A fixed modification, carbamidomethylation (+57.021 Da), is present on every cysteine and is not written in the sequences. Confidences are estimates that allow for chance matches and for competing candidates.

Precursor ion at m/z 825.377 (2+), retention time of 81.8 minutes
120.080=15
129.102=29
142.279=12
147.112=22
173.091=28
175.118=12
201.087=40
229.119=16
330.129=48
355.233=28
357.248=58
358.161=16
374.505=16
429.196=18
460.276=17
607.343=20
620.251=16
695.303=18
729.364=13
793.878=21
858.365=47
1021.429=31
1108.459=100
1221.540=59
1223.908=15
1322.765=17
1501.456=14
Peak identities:
175.118	y1
695.303	y6
858.365	y7
1021.429	y8
1108.459	y9
1221.540	y10
201.087	b2
330.129	b3
429.196	b4
173.091	a2
229.119	int EV
Top candidate: AEEVLSYYENGGYR, 99%
Formula: C73H104N18O26
Monoisotopic mass: 1648.7369 Da
Organism: Bacillus atrophaeus
Precursor neutral mass: 1648.739 Da

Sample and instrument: This sample is of Bacillus atrophaeus ATCC 9372 origin. Enzymatic digestion was performed using trypsin. The experiment used Q Exactive HF as its mass spectrometer.